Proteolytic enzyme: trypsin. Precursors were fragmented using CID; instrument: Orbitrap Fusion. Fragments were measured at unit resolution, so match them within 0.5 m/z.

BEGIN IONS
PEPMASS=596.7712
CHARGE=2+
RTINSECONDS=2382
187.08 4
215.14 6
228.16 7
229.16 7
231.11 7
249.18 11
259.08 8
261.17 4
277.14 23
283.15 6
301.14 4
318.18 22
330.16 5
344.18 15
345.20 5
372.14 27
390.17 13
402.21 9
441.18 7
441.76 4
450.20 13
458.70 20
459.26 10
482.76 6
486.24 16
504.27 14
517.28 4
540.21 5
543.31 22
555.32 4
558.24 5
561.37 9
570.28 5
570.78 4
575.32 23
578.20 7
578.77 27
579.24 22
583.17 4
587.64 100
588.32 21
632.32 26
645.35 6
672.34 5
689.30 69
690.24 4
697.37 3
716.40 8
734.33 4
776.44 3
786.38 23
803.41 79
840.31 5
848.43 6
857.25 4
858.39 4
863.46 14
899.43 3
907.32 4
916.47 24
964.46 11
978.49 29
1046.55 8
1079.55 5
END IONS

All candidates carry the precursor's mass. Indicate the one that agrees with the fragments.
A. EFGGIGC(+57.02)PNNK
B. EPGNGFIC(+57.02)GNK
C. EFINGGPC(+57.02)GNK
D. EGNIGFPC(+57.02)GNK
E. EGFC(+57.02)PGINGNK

The answer is C. b and y ions with a match: 10 for A, 3 for B, 15 for C, 7 for D and 4 for E.

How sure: near certain, 99%
Ions assigned: a2 (249.18), b2-H2O (259.08), y2 (261.17), b2 (277.14), y3-NH3 (301.14), y3 (318.18), b3-H2O (372.14), b3 (390.17), y8++ (402.21), y9++ (458.70), b4-H2O (486.24), b4 (504.27), b5-H2O (543.31), y5-NH3 (558.24), b5 (561.37), y5 (575.32), precursor-H2O++ (587.64), y6 (632.32), y7-NH3 (672.34), y7 (689.30), y7 isotope (690.24), b7-H2O (697.37), y8-NH3 (786.38), y8 (803.41), y9-NH3 (899.43), y9 (916.47)